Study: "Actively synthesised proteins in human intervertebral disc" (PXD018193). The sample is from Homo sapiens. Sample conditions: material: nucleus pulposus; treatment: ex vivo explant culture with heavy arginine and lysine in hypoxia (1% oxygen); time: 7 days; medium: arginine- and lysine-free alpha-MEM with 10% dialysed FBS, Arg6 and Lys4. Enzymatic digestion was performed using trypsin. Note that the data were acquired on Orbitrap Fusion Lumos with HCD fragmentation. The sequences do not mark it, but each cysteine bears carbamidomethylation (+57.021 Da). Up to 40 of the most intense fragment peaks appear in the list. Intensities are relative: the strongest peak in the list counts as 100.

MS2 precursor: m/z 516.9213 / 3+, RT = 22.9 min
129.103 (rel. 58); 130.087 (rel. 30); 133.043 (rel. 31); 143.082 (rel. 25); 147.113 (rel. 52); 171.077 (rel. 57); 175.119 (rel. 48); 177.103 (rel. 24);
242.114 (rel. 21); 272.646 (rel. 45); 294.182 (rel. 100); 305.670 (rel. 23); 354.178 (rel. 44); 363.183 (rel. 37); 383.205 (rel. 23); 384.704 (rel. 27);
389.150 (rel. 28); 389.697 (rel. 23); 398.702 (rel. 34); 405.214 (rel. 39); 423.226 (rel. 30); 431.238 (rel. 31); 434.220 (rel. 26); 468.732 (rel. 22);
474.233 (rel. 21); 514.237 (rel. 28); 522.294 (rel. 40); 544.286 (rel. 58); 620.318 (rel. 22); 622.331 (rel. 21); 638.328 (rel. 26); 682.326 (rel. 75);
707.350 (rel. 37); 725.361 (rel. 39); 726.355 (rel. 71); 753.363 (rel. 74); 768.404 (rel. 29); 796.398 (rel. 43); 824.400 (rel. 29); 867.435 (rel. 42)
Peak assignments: y(1) +K (147.113) | y(2) +F (294.182) | y(3) +E (423.226) | y(4) +V (522.294) | y(5) +C (682.326) | y(6) +A (753.363) | y(7) +A (824.400) | y(13)++ (726.355) | b(3) +PER (383.205) | b(6) +PGT (638.328) | b(7) +S (725.361) | b(7)++ (363.183) | b(8) +A (796.398) | b(8)++ (398.702) | b(9) +A (867.435) | b(9)++ (434.220) | b(10)++ +C (514.237) | y(1)-H2O (129.103) | y(1)-NH3 (130.087) | y(3)-H2O (405.214) | b(6)-H2O (620.318) | b(7)-H2O (707.350) | b(7)-H2O++ (354.178) | b(8)-H2O++ (389.697) | a(8) (768.404) | internal AA (143.082) | internal CVE (389.150) | imm C(cam) (133.043)
Best match: PERPGTSAACVEFK (99%)
Mods: only the fixed ones | Formula: C66H105N19O22S | Precursor error: +1.2 ppm | Explained intensity: 74% | Backbone bonds with an ion: 10 of 13 | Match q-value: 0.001 | Species: Homo sapiens | Precursor neutral mass: 1547.742 Da | Specificity: one end was not made by the enzyme